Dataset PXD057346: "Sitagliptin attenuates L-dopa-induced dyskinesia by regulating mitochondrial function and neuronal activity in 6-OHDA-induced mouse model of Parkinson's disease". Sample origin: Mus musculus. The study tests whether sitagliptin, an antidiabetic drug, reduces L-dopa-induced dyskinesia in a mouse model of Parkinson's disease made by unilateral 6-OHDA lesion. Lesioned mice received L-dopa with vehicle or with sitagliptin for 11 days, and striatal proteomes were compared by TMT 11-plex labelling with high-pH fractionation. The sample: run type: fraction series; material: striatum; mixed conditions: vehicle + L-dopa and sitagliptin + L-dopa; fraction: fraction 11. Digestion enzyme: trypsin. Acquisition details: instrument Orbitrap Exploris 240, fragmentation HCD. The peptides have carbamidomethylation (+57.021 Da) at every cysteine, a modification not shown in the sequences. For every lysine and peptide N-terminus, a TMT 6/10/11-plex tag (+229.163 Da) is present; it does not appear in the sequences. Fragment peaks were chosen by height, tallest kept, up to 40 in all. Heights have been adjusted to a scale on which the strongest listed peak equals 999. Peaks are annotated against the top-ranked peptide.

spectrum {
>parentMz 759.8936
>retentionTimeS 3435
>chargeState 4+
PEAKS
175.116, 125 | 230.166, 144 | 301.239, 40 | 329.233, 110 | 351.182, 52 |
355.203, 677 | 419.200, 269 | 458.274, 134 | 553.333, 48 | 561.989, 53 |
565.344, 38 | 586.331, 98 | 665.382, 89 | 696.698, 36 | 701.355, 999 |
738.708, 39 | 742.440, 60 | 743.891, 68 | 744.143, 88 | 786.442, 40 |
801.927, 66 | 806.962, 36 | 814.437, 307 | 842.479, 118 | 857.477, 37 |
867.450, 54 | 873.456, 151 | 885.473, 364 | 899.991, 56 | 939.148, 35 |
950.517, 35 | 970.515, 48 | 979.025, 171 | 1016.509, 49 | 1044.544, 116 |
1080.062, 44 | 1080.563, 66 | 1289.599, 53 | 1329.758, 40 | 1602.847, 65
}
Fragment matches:
701.355,b(4)
355.203,y(3)-CH4SO
885.473,b(6)
814.437,b(5)
419.200,y(3)
873.456,b(18)+++
230.166,intact tag
458.274,b(2)
175.116,y(1)
329.233,b(1)
586.331,b(3)
744.143,p-CH4SO++++ iso1
743.891,p-CH4SO++++
1289.599,b(10)
1016.509,b(7)
786.442,a(5)
301.239,a(1)
857.477,a(6)
Likeliest peptide: VEQDLAMGTDAEGEKIKDPM[+15.9949]R, confident, 99%
Modifications: oxidation on M20; Theoretical neutral mass: 3035.5876 Da; Mass error: -13.9 ppm; Share of listed intensity explained: 73%; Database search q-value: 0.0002; Protein match: Syntaxin-binding protein 1 (Stxbp1, O08599); Protein positions: 368-388